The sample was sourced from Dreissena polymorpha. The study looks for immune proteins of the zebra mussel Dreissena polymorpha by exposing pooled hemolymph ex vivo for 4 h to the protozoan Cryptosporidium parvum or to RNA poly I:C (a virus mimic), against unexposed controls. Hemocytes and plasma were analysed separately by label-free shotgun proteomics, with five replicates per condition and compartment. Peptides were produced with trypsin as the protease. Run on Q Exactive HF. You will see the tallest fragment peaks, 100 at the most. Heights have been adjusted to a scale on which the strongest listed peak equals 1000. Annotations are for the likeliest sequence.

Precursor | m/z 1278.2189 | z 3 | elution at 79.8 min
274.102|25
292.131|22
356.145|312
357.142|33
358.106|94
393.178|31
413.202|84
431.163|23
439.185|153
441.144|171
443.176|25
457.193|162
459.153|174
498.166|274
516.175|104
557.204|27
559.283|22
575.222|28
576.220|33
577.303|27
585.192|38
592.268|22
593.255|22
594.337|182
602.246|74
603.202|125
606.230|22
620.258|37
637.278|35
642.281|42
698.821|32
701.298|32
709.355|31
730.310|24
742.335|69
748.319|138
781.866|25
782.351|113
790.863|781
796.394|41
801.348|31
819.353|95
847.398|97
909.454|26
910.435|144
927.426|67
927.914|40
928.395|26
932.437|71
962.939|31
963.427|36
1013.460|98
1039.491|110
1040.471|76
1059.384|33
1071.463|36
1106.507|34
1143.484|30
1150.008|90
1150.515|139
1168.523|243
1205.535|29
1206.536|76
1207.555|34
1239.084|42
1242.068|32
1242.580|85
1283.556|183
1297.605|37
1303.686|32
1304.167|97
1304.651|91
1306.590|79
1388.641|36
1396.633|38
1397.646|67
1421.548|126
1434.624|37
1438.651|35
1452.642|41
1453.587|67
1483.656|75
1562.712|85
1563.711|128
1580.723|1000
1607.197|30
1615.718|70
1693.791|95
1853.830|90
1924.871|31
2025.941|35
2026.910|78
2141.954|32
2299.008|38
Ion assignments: 274.102 = int DTG; 292.131 = int YQ; 356.145 = int PEE; 358.106 = b3; 393.178 = int TYQ; 413.202 = int PSLD; 441.144 = b4-H2O; 443.176 = int SPEE; 457.193 = int PEET; 459.153 = b4; 498.166 = b5-H2O; 516.175 = b5; 577.303 = y4-NH3; 585.192 = b6-H2O; 594.337 = y4; 603.202 = b6; 620.258 = int PEETY; 642.281 = y10 2+; 698.821 = y11 2+; 709.355 = y5; 742.335 = y12 2+; 748.319 = int PEETYQ; 781.866 = y13-H2O 2+; 782.351 = y13-NH3 2+; 790.863 = y13 2+; 796.394 = y6; 847.398 = y14 2+; 910.435 = y7; 927.426 = y15 2+; 962.939 = y16 2+; 1013.460 = y17 2+; 1039.491 = y8; 1059.384 = b10; 1106.507 = y19 2+; 1150.008 = y20 2+; 1150.515 = y9-H2O; 1168.523 = y9; 1206.536 = y21 2+; 1242.068 = y22 2+; 1242.580 = y22 2+ 13C; 1283.556 = y10; 1396.633 = y11; 1421.548 = b13; 1483.656 = y12; 1562.712 = y13-H2O; 1563.711 = y13-NH3; 1580.723 = y13; 1607.197 = y28-NH3 2+; 1615.718 = y28 2+; 1693.791 = y14; 1853.830 = y15; 1924.871 = y16; 2025.941 = y17; 2299.008 = y20
Suggested sequence: C(+39.99)VDTGSPEETYQALSADTAC(+57.02)IPSLDEENSDRYQK - 70%